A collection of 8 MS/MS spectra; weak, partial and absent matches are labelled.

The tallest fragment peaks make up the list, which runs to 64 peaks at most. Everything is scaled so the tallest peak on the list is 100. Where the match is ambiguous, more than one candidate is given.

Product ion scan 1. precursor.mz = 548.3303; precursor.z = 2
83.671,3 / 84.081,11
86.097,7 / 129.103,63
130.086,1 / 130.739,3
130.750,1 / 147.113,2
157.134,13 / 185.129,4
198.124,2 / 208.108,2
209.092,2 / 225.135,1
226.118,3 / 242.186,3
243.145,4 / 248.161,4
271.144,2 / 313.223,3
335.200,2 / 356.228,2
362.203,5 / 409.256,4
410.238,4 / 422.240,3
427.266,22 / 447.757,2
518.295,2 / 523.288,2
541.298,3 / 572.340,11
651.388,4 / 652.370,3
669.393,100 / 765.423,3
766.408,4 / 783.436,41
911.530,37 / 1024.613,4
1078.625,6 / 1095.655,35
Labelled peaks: 147.11 is y1, 248.16 is y2, 362.20 is y3, 572.34 is y5, 669.39 is y6, 335.20 is y6++, 783.44 is y7, 911.53 is y8, 1024.61 is y9, 185.13 is b2, 313.22 is b3, 427.27 is b4, 129.10 is y1-H2O, 130.09 is y1-NH3, 651.39 is y6-H2O, 652.37 is y6-NH3, 765.42 is y7-H2O, 766.41 is y7-NH3, 447.76 is y8-NH3++, 409.26 is b4-H2O, 410.24 is b4-NH3, 157.13 is a2, 1095.66 is precursor, 242.19 is internal LK, 243.15 is internal KN, 356.23 is internal LKN, 422.24 is internal NPPI, 523.29 is internal PPINT, 84.08 is Imm-K-NH3, 86.10 is Imm-L/I
Suggested sequence: ALKNPPINTK - 0.99
Modifications: none | Matched intensity: 93% | From protein: Actin-related protein 2/3 complex subunit 5 (ARPC5, O15511) | Species: Homo sapiens | Stretches of unproven order: P6-I7

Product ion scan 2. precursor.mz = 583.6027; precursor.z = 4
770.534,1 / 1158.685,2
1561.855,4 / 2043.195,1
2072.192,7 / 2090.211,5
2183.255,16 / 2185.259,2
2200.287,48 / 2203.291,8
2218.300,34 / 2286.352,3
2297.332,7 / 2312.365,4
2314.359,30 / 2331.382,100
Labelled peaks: 1561.86 is y12, 2203.29 is y17, 770.53 is b6, 2072.19 is b16, 2200.29 is b17, 2185.26 is y17-H2O, 2183.26 is b17-NH3, 2331.38 is precursor
Suggested sequence: KKRTKKFIRHQSDRYVKI - 0.60

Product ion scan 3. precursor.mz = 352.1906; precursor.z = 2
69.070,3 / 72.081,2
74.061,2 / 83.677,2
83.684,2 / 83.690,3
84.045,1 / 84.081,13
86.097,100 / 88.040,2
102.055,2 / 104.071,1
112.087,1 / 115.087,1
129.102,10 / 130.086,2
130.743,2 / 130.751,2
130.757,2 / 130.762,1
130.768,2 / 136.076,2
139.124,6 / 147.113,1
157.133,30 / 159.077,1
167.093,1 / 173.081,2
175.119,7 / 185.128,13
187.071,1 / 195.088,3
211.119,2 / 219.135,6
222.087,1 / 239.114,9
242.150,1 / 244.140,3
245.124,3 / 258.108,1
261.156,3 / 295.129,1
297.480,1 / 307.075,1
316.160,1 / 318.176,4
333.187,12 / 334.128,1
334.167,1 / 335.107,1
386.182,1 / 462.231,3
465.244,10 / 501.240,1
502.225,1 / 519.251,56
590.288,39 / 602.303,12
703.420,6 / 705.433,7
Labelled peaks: 175.12 is y1, 333.19 is y3, 462.23 is y4, 519.25 is y5, 590.29 is y6, 185.13 is b2, 242.15 is b3, 244.14 is y2-H2O, 245.12 is y2-NH3, 316.16 is y3-NH3, 501.24 is y5-H2O, 502.23 is y5-NH3, 157.13 is a2, 159.08 is internal AS, 187.07 is internal GE, 258.11 is internal AGE, 84.05 is Imm-E-H2O, 86.10 is Imm-L/I, 102.06 is Imm-E, 112.09 is Imm-R-NH3
Suggested sequence: IAGEASR - 0.90; else ALNSGGGK - 0.05
More than one peptide fits the precursor and some of the fragments.
Modifications: none | Matched intensity: 66% | Stretches of unproven order: A5-S6

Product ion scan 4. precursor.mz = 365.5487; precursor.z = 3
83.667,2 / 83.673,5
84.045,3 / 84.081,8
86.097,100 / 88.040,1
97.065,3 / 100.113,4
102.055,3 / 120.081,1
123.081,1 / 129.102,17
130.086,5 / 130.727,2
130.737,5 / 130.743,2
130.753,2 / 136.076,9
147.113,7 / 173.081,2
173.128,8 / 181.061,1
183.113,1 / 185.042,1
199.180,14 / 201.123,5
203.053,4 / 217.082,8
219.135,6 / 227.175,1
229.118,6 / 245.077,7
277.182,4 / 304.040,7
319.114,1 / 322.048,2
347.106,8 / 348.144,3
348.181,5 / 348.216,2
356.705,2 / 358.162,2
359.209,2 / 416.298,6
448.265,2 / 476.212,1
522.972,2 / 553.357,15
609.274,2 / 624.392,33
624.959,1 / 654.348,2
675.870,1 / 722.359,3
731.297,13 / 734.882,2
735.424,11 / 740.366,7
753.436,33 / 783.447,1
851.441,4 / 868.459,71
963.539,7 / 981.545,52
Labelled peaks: 147.11 is y1, 416.30 is y3, 553.36 is y4, 277.18 is y4++, 624.39 is y5, 753.44 is y6, 868.46 is y7, 981.55 is y8, 227.18 is b2, 129.10 is y1-H2O, 130.09 is y1-NH3, 735.42 is y6-H2O, 851.44 is y7-NH3, 963.54 is y8-H2O, 199.18 is a2, 201.12 is internal ID-CO, 217.08 is internal DE-CO, 229.12 is internal ID, 245.08 is internal DE, 358.16 is internal IDE, 84.05 is Imm-E-H2O, 84.08 is Imm-K-NH3, 86.10 is Imm-L/I, 88.04 is Imm-D, 102.06 is Imm-E
Suggested sequence: IIDEAHRLK - 0.99
Modifications: none | Matched intensity: 77% | Stretches of unproven order: R7-L8

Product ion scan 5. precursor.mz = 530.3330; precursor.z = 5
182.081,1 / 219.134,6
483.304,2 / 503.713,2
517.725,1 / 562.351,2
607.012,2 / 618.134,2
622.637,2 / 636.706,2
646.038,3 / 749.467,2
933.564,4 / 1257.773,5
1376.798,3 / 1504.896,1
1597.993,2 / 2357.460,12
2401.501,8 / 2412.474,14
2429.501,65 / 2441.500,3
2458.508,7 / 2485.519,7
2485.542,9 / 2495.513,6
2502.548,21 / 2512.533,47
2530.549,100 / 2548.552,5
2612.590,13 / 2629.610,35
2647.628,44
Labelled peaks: 219.13 is y2, 933.56 is b8, 1376.80 is b12, 1504.90 is b13, 2429.50 is b21, 2530.55 is b22, 2412.47 is b21-NH3, 2512.53 is b22-H2O, 2401.50 is a21, 2502.55 is a22, 2647.63 is precursor
Suggested sequence: KRKYSAAKSKVEKKKKEKVLATV - 0.60

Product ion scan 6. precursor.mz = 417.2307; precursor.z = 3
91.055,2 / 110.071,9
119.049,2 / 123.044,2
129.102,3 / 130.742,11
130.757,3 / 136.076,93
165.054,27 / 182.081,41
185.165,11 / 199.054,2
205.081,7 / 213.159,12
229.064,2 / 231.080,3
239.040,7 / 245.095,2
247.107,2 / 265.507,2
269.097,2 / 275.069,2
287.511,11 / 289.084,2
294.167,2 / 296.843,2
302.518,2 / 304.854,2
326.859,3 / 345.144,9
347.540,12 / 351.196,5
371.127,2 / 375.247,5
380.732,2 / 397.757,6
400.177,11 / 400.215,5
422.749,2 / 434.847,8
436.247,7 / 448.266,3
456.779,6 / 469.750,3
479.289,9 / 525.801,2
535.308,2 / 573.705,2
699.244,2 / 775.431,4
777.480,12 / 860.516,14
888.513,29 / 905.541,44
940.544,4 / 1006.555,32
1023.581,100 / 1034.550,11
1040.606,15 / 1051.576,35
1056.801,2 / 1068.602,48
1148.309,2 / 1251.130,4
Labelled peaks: 182.08 is y1, 345.14 is y2, 294.17 is b2, 777.48 is b6, 905.54 is b7, 1068.60 is b8, 380.73 is b6-NH3++, 888.51 is b7-NH3, 1051.58 is b8-NH3, 525.80 is b8-H2O++, 1040.61 is a8, 110.07 is Imm-H, 136.08 is Imm-Y
Suggested sequence: HRKKNLQYY - 0.90
Modifications: none | Matched intensity: 47% | From protein: GTP-binding nuclear protein Ran (RAN, P62826) | Species: Homo sapiens | Stretches of unproven order: H1-R2, K3-L6

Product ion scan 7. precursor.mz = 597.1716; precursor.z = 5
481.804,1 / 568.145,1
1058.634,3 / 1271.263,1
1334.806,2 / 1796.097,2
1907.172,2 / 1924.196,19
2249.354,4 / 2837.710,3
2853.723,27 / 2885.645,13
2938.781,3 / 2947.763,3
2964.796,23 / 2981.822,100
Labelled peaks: 1924.20 is y15, 2249.35 is y18, 1334.81 is y21++, 2853.72 is y23, 1058.63 is b9, 1907.17 is y15-NH3, 2981.82 is precursor
Suggested sequence: KGKKYKPLDLRPKKTRAMRRRLNK - 0.60

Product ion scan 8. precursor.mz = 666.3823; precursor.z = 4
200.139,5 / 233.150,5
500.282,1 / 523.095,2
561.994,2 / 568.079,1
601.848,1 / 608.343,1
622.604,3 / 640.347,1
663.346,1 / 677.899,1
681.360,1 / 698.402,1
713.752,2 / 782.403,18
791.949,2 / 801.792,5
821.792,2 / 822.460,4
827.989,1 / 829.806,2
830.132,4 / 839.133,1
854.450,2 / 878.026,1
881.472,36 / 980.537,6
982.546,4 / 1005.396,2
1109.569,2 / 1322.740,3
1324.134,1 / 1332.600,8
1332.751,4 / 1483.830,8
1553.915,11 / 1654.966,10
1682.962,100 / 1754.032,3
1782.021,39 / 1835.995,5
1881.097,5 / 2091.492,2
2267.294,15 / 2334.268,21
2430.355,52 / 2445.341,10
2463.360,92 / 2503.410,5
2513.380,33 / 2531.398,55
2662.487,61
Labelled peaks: 233.15 is y2, 681.36 is y5, 782.40 is y6, 881.47 is y7, 980.54 is y8, 854.45 is y15++, 1836.00 is y16, 982.55 is y17++, 2463.36 is y22, 821.79 is y22+++, 200.14 is b2, 1553.92 is b15, 1682.96 is b16, 1782.02 is b17, 1881.10 is b18, 2267.29 is b21, 2430.36 is b22, 2531.40 is b23, 663.35 is y5-H2O, 2445.34 is y22-H2O, 2513.38 is b23-H2O, 1654.97 is a16, 1754.03 is a17, 2503.41 is a23, 2662.49 is precursor
Suggested sequence: AKKGGEKKKGRSAINEVVTREYTI - 0.99
Modifications: none | Matched intensity: 87% | From protein: Large ribosomal subunit protein eL31 (RPL31, P62899) | Species: Homo sapiens | Stretches of unproven order: A1-K2, K3-K7, G10-N15, R20-E21

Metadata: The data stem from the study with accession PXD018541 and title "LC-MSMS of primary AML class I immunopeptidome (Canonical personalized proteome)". Organism(s): Homo sapiens. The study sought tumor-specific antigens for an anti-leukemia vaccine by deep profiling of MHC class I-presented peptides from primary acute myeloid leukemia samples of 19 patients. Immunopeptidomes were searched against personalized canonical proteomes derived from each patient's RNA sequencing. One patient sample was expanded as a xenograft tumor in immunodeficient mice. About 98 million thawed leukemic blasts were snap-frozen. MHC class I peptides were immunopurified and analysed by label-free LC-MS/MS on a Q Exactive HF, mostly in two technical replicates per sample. The experiment did not involve protease digestion of the sample. What were the spectra measured on? Q Exactive HF.